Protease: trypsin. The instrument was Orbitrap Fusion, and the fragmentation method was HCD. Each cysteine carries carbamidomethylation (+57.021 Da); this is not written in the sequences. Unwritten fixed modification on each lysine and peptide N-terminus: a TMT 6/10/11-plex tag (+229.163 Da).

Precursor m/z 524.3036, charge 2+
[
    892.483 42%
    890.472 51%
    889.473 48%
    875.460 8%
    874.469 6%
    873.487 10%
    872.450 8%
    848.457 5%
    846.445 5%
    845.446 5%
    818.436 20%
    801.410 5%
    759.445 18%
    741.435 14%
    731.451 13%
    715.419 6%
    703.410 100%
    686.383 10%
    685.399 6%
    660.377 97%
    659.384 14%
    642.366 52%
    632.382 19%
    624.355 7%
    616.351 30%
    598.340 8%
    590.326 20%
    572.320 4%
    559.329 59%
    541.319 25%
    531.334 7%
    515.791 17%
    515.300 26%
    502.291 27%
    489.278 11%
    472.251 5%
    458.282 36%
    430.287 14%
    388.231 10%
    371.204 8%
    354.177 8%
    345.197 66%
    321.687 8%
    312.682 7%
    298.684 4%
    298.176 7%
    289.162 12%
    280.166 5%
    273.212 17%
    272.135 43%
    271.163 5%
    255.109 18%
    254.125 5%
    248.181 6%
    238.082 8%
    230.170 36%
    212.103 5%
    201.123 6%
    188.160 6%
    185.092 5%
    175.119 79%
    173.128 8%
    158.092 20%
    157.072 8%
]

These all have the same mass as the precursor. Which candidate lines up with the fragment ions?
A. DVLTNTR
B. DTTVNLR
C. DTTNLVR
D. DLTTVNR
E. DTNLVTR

D: DLTTVNR.

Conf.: 0.99
Peak assignments:
y1 +R	175.119
y2 +N	289.162
y3 +V	388.231
y4 +T	489.278
y5 +T	590.326
y6 +L	703.410
b1 +D	345.197
b2 +L	458.282
b3 +T	559.329
b4 +T	660.377
b5 +V	759.445
b6 +N	873.487
y1-NH3	158.092
y2-NH3	272.135
y3-NH3	371.204
y4-NH3	472.251
y5-H2O	572.320
y6-H2O	685.399
y6-NH3	686.383
b3-H2O	541.319
b4-H2O	642.366
b5-H2O	741.435
a2	430.287
a3	531.334
a4	632.382
a5	731.451
prec-H2O 2+	515.300
prec-NH3 2+	515.791
internal TV-CO	173.128
internal TV	201.123
cleaved tag	230.170